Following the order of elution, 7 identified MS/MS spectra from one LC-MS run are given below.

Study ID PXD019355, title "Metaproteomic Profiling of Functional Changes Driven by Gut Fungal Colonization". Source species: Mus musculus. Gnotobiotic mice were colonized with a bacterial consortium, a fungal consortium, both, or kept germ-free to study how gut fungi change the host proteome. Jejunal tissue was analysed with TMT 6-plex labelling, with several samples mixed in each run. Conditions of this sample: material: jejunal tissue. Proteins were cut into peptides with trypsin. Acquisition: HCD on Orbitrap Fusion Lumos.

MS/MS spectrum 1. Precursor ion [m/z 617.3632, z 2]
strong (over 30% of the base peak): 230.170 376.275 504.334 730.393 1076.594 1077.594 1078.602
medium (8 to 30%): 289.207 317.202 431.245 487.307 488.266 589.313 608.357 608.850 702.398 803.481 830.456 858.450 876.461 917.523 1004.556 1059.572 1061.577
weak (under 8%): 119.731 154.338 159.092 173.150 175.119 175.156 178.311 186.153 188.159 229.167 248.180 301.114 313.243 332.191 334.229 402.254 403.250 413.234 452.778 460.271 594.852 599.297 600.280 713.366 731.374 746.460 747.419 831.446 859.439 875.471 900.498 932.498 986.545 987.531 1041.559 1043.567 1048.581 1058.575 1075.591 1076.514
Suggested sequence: [+229.1629]-SNGEIQK[+229.1629] (confidence 95%)
Molecular formula: C47[13C]8H94N12[15N]2O17
Source protein: Na(+)/H(+) exchange regulatory cofactor NHE-RF1 (Nherf1, P70441)
Termini: one end was not made by the enzyme
Order taken from the database: E4-I5
Fragment matches:
230.170 cleaved tag
289.207 a1
301.114 int(NGE)
317.202 b1
376.275 y1
403.250 a2
413.234 b2-H2O
431.245 b2
460.271 a3
487.307 y2-NH3
488.266 b3
504.334 y2
599.297 b4-H2O
600.280 b4-NH3
608.357 p-H2O++
608.850 p-NH3++
702.398 a5
713.366 b5-NH3
730.393 b5
746.460 y4
803.481 y5
830.456 a6
858.450 b6
900.498 y6-NH3
917.523 y6

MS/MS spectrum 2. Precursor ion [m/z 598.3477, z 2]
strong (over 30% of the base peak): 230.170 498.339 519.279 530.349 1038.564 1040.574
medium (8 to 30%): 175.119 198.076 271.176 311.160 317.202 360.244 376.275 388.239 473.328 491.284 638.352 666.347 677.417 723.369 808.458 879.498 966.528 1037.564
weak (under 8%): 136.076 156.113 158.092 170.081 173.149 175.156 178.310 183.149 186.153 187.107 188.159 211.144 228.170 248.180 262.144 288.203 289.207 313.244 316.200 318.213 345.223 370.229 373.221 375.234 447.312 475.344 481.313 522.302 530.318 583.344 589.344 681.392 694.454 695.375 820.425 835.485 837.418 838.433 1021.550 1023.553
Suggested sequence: [+229.1629]-SAMFGPK[+229.1629] (confidence 99%)
Molecular formula: C49[13C]8H92N10[15N]2O13S
Source protein: Cysteine-rich protein 1 (Crip1, P63254)
Termini: one end was not made by the enzyme
Order taken from the database: none
Fragment matches:
230.170 cleaved tag
289.207 a1
317.202 b1
360.244 a2
370.229 b2-H2O
376.275 y1
388.239 b2
473.328 y2
491.284 a3
519.279 b3
530.349 y3
589.344 p-H2O++
638.352 a4
666.347 b4
677.417 y4
695.375 a5
723.369 b5
808.458 y5
820.425 b6
879.498 y6

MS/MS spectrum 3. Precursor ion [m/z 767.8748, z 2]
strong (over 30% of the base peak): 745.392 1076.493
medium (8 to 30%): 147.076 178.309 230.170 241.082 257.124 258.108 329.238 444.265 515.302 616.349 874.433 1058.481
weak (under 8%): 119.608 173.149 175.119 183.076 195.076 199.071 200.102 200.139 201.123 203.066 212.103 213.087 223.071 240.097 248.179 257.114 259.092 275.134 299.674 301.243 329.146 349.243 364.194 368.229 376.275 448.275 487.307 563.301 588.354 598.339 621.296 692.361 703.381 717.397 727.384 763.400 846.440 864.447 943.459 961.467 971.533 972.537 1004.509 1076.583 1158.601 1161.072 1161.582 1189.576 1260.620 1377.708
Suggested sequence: [+229.1629]-VDATEESDLAQQ (confidence 99%)
Molecular formula: C60[13C]4H104N15[15N]O27
Source protein: Protein disulfide-isomerase (P4hb, P09103)
Termini: one end was not made by the enzyme
Order taken from the database: none
Fragment matches:
147.076 y1
200.102 int(AQ)
203.066 int(SD)
230.170 cleaved tag
241.082 int(EE-H2O)
257.124 y2-H2O
258.108 y2-NH3
259.092 int(EE)
275.134 y2
301.243 a1
329.146 y3-NH3
329.238 b1
444.265 b2
487.307 a3
515.302 b3
588.354 a4
598.339 b4-H2O
616.349 b4
717.397 a5
727.384 b5-H2O
745.392 b5
846.440 a6
874.433 b6
943.459 b7-H2O
961.467 b7
1058.481 b8-H2O
1076.493 b8
1161.582 a9
1189.576 b9
1260.620 b10

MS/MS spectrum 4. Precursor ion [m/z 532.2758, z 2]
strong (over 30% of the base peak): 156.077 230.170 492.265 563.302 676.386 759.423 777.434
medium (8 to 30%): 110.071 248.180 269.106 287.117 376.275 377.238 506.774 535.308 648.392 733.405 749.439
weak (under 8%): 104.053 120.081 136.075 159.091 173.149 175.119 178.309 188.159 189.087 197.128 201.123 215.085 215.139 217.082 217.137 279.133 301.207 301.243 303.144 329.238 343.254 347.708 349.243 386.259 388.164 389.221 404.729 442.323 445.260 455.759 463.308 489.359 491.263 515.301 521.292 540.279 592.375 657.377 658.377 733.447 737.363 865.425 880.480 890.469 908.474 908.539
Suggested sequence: [+229.1629]-FDALTMH (confidence 99%)
Molecular formula: C45[13C]4H75N10[15N]O13S
Source protein: Villin-1 (Vil1, Q62468)
Termini: one end was not made by the enzyme
Order taken from the database: none
Fragment matches:
104.053 immonium M
110.071 immonium H
120.081 immonium F
156.077 y1
197.128 int(LT-H2O)
215.139 int(LT)
230.170 cleaved tag
269.106 y2-H2O
287.117 y2
349.243 a1
377.238 b1
388.164 y3
492.265 b2
535.308 a3
563.302 b3
648.392 a4
658.377 b4-H2O
676.386 b4
749.439 a5
759.423 b5-H2O
777.434 b5
880.480 a6
890.469 b6-H2O
908.474 b6

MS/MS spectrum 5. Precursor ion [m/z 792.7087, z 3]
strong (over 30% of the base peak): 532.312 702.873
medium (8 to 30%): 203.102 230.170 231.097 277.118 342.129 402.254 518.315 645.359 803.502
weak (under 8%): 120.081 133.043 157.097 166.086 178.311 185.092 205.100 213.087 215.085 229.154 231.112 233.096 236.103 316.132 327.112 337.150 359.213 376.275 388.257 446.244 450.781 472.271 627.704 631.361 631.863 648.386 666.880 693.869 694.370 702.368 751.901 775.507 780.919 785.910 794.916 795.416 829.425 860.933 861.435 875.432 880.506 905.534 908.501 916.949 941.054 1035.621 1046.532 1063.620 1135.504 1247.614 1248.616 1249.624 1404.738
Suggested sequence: [+229.1629]-ESK[+229.1629]PYPEDPSC[+57.0215]TMTEF (confidence 99%)
Molecular formula: C98[13C]8H160N20[15N]2O35S2
Source protein: Aminopeptidase N (Anpep, P97449)
Termini: one end was not made by the enzyme
Order taken from the database: P6-E7, P9-S10, C11-E15
Fragment matches:
120.081 immonium F
133.043 immonium C(cam)
157.097 int(PS-CO)
166.086 y1
185.092 int(PS)
203.102 int(TE-CO)
205.100 int(TM-CO)
213.087 int(DP)
215.085 int(TM-H2O)
230.170 cleaved tag
231.097 int(TE)
233.096 int(TM)
277.118 y2-H2O
342.129 int(PED)
359.213 b1
402.254 b3++
446.244 b2
450.781 b4++
532.312 b5++
645.359 b7++
693.869 b8-H2O++
694.370 b8-H2O++ 13C
702.873 b8++
775.507 a3
785.910 b10-H2O++
794.916 b10++
795.416 b10++ 13C
803.502 b3
916.949 b12-NH3++
1035.621 a5
1063.620 b5
1404.738 b8

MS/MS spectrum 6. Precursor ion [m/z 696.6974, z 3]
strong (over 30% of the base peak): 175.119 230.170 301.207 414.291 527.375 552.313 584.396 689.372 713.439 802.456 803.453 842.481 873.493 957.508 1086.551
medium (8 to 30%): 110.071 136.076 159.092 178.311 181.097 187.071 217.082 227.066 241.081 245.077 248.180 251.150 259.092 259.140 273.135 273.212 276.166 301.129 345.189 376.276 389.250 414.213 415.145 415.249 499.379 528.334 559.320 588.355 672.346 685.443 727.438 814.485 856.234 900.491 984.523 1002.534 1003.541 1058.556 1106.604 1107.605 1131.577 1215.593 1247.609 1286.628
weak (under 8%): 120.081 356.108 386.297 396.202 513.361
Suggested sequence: [+229.1629]-ALLGEEDEEALHYLTR (confidence 99%)
Molecular formula: C89[13C]4H147N22[15N]O31
Termini: one end was not made by the enzyme
Order taken from the database: none
Fragment matches:
110.071 immonium H
136.076 immonium Y
175.119 y1
187.071 int(GE)
217.082 int(ED-CO)
227.066 int(ED-H2O)
230.170 cleaved tag
241.081 int(EE-H2O)
245.077 int(ED)
251.150 int(LH)
259.092 int(EE)
259.140 y2-NH3
273.135 int(HY-CO)
273.212 a1
276.166 y2
301.129 int(HY)
301.207 b1
345.189 y5++
386.297 a2
389.250 y3
414.213 int(LHY)
414.291 b2
499.379 a3
527.375 b3
552.313 y4
584.396 b4
672.346 y5-NH3
685.443 a5
689.372 y5
713.439 b5
802.456 y6
814.485 a6
842.481 b6
873.493 y7
957.508 b7
984.523 y8-H2O
1002.534 y8
1003.541 y8 13C
1058.556 a8
1086.551 b8
1131.577 y9
1215.593 b9
1286.628 b10

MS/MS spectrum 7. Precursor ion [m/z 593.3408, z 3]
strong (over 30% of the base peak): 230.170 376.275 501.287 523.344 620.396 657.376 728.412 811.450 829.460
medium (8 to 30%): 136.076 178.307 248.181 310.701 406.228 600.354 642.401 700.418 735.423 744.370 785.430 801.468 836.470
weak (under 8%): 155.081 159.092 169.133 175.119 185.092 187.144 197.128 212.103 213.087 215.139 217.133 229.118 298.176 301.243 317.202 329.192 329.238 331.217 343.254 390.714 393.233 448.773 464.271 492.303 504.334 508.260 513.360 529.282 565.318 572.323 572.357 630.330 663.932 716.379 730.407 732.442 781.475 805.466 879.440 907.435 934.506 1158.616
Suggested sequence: [+229.1629]-VGDVGATITDPFK[+229.1629] (confidence 99%)
Molecular formula: C75[13C]8H134N16[15N]2O24
Source protein: Destrin (Dstn, Q9R0P5)
Termini: one end was not made by the enzyme
Order taken from the database: G2-D3
Fragment matches:
185.092 int(DP-CO)
187.144 int(TI-CO)
197.128 int(TI-H2O)
213.087 int(DP)
215.139 int(TI)
230.170 cleaved tag
301.243 a1
310.701 y3++
329.238 b1
376.275 y1
501.287 b3
523.344 y2
572.357 a4
600.354 b4
620.396 y3
657.376 b5
700.418 a6
728.412 b6
735.423 y4
801.468 a7
811.450 b7-H2O
829.460 b7
836.470 y5
1158.616 b10